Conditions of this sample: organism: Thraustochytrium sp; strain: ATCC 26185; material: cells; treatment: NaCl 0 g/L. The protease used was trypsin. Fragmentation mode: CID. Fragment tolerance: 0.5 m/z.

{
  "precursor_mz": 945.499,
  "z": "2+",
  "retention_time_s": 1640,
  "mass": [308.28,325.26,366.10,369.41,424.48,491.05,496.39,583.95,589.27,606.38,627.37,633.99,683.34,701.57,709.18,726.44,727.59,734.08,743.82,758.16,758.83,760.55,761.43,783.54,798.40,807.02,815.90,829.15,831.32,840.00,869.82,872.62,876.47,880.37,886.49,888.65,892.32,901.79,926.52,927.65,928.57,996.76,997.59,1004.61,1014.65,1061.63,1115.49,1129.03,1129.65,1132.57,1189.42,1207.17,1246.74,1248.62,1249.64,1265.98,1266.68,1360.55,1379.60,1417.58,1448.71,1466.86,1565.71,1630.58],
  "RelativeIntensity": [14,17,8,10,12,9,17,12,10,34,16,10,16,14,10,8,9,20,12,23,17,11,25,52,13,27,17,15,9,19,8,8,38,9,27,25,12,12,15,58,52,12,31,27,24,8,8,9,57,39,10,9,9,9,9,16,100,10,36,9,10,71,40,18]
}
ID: NPIVSIHDQGAGGNGNVLK
Reliability: 0.99
Alternatives: none
Mods: none
Formula: C80H132N26O27
Calculated monoisotopic mass: 1888.9755 Da
Bond coverage: 16 of 18
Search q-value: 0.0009
Observed mass: 1888.983 Da
Peak annotations: 308.28 -> b3-NH3, 325.26 -> b3, 424.48 -> b4, 606.38 -> b6-H2O, 627.37 -> y6-NH3, 633.99 -> y13++, 683.34 -> y7-H2O, 701.57 -> y7, 734.08 -> y15++, 761.43 -> b7, 783.54 -> y16++, 840.00 -> y17++, 872.62 -> b18++, 876.47 -> b8, 886.49 -> y10, 888.65 -> y18++, 1004.61 -> b9, 1014.65 -> y11, 1061.63 -> b10, 1115.49 -> b11-NH3, 1129.65 -> y12, 1132.57 -> b11, 1189.42 -> b12, 1246.74 -> b13, 1248.62 -> y13-H2O, 1249.64 -> y13-NH3, 1266.68 -> y13, 1360.55 -> b14, 1379.60 -> y14, 1417.58 -> b15, 1448.71 -> y15-H2O, 1466.86 -> y15, 1565.71 -> y16